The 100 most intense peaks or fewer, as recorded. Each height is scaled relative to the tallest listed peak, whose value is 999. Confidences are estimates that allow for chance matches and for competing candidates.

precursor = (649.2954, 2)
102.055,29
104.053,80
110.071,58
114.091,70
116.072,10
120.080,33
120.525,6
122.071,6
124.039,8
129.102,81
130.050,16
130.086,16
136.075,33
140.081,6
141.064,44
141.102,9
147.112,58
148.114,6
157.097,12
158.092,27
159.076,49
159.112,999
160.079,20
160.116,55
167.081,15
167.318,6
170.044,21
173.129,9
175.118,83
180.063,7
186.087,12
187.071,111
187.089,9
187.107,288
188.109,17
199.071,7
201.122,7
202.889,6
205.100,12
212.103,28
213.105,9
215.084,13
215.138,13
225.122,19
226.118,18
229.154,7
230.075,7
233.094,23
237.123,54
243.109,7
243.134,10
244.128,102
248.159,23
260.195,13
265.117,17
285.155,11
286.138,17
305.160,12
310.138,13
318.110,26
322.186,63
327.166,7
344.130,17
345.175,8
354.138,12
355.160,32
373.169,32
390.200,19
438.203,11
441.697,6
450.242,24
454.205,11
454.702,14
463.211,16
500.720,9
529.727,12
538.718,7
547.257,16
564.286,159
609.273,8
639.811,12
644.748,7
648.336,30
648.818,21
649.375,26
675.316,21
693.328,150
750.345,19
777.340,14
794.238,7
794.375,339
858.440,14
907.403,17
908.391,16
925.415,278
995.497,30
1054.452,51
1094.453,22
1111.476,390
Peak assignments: 159.11 is a2; 1111.48 is y9; 794.38 is y6; 187.11 is b2; 925.42 is y7; 564.29 is y4; 693.33 is y5; 187.07 is GE internal; 244.13 is b3; 175.12 is y1; 129.10 is VG-CO internal; 104.05 is M immonium; 322.19 is y2; 160.12 is a2 isotope; 1054.45 is y8; 159.08 is GE-CO internal; 120.08 is F immonium; 373.17 is b4; 355.16 is b4-H2O; 102.06 is E immonium; 158.09 is y1-NH3; 318.11 is GEM internal; 450.24 is y3; 233.09 is MT internal; 1094.45 is y9-NH3; 675.32 is y5-H2O; 226.12 is b3-H2O; 286.14 is VGE internal; 188.11 is b2 isotope; 907.40 is y7-H2O; 463.21 is y7^2; 908.39 is y7-NH3; 547.26 is y4-NH3; 454.70 is y7-NH3^2; 215.08 is MT-H2O internal; 157.10 is VG internal; 205.10 is MT-CO internal; 305.16 is y2-NH3; 454.21 is y7-H2O^2; 345.18 is a4; 243.11 is NQ internal
Candidate sequences:
1. SVGEMTENQFR - 99%
PTMs: none
Error: -0.5 ppm
Share of listed intensity explained: 79%
Cleavages seen: 9 of 10
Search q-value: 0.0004
Order not shown by the fragments: S1-V2

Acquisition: The protein sample was treated with trypsin for digestion. The mass spectrometer used for acquisition was Q Exactive. The peak lists were processed by MaxQuant, which moves fragments of known charge to their 1+ m/z.